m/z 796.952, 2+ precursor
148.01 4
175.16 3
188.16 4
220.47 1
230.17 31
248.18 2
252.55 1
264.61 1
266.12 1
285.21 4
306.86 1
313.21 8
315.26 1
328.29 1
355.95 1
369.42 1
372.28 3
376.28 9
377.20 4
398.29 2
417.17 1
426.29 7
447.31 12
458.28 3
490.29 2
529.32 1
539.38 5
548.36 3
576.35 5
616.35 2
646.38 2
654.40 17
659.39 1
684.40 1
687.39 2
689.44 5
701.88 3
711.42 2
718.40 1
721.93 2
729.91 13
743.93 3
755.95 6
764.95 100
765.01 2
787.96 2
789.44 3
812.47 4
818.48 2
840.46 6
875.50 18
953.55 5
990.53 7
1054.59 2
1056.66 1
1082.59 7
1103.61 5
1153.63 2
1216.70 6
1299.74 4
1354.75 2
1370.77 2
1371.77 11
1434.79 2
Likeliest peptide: [TMT6plex]-M[Oxidation]LLDGEIEAK[TMT6plex] 0.99
PTMs: a TMT 6/10/11-plex tag on the N-terminus, oxidation on M1 and a TMT 6/10/11-plex tag on K10; Chemical formula: C64[13C]8H123N13[15N]2O22S; Bond coverage: 9 of 9; Species: Mus musculus; Order not fixed by the main ion series: none
Fragment assignments: 764.95 -> prec-64(2+), 230.17 -> intact tag, 875.50 -> y(6), 654.40 -> b(4)-64, 447.31 -> y(2), 376.28 -> y(1), 426.29 -> b(2)-64, 990.53 -> y(7), 1082.59 -> b(8)-64, 840.46 -> b(6)-64, 1216.70 -> y(9), 539.38 -> b(3)-64, 1103.61 -> y(8), 953.55 -> b(7)-64, 689.44 -> y(4), 576.35 -> y(3), 377.20 -> b(1), 1153.63 -> b(9)-64, 711.42 -> b(5)-64, 490.29 -> b(2), 818.48 -> y(5), 718.40 -> b(4)

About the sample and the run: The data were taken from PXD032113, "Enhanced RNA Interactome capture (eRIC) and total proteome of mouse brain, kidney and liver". This one is from Mus musculus. Conditions of this sample: strain: C57BL/6J; genotype: wild type. Enzyme used for proteolysis: trypsin. For these measurements the instrument was Orbitrap Fusion Lumos.